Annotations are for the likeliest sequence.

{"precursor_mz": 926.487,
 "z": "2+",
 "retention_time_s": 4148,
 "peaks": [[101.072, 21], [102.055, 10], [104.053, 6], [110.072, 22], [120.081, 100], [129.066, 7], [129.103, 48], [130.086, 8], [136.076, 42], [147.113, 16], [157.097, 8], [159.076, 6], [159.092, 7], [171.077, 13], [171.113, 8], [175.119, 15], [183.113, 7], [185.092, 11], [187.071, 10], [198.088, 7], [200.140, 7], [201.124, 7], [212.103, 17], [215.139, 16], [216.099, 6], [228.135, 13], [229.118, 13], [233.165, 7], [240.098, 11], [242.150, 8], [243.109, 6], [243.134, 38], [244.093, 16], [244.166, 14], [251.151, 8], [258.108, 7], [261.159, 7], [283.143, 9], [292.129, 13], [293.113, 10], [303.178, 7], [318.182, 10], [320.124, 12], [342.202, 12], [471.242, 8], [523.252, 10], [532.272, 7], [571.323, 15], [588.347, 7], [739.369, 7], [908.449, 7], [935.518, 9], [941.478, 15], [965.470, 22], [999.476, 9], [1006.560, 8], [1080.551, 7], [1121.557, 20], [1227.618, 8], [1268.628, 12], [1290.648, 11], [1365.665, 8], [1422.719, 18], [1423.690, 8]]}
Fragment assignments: 147.113 (y1 +K), 523.252 (y4 +NFD), 908.449 (y8), 965.470 (y9 +G), 1121.557 (y11 +GV), 1268.628 (y12 +F), 243.134 (b2 +LE), 342.202 (b3 +V), 471.242 (b4 +E), 129.103 (y1-H2O), 130.086 (y1-NH3), 215.139 (a2), 318.182 (internal-LFG), 102.055 (imm. E), 120.081 (imm. F)
Peptide call: LEVELFGVGNTGINFDK (90%)
Chemical formula: C84H130N20O27
Explained intensity: 39%
Residues the ladder does not order: L1-E2, G7-V8, N10-I13, N14-D16

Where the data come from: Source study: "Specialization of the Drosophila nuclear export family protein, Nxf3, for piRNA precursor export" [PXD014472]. The sample originates from Drosophila melanogaster. Ovaries from about 100 w1118 flies lysed in RIPA buffer, Nxf3 immunoprecipitated with an antibody on protein A/G magnetic beads, trypsin-digested on beads, analysed on a Q Exactive HF and searched with SequestHT in Proteome Discoverer 2.2. Sample conditions: strain: w1118; material: ovary; genotype: wild type (control); time: 3-5 days old; treatment: Nxf3 immunoprecipitation; extract: anti-Nxf3 immunoprecipitate, on-bead trypsin digest. Digestion enzyme: trypsin. Instrument used: Q Exactive HF. Fragmentation used: HCD.